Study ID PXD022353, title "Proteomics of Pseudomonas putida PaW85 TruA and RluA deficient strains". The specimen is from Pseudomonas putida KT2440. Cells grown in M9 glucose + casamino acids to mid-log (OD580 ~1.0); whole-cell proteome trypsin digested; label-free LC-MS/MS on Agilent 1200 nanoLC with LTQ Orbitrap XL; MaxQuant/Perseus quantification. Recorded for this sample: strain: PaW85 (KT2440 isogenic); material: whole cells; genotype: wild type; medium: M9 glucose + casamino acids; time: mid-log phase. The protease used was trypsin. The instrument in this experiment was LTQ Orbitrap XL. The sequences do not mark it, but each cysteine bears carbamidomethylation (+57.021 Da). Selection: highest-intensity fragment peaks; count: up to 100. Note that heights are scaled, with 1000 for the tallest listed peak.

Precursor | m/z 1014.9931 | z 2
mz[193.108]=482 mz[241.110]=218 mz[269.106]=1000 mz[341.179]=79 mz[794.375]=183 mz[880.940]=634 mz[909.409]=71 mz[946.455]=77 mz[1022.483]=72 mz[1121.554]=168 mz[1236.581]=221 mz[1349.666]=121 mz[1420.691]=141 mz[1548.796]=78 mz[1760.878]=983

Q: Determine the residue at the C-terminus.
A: Arginine, i.e. R.

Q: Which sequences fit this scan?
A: {"HMPDKAIDVIDEAGAYQR": "99%"}

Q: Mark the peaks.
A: a2 at 241.110, b2 at 269.106, internal PDK at 341.179, y7 at 794.375, y16++ at 880.940, y8 at 909.409, y17++ at 946.455, y9 at 1022.483, y10 at 1121.554, y11 at 1236.581, y12 at 1349.666, y13 at 1420.691, y14 at 1548.796, y16 at 1760.878

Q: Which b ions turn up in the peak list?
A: b2.

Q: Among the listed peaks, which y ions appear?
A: y7, y8, y9, y10, y11, y12, y13, y14, y16 and y17.

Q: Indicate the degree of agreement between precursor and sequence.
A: Since the calculated m/z is 1014.9940, the error works out to -0.9 ppm.

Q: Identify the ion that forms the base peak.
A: m/z 269.106 corresponds to b2, i.e. the first 2 residues (HM), charge 1+.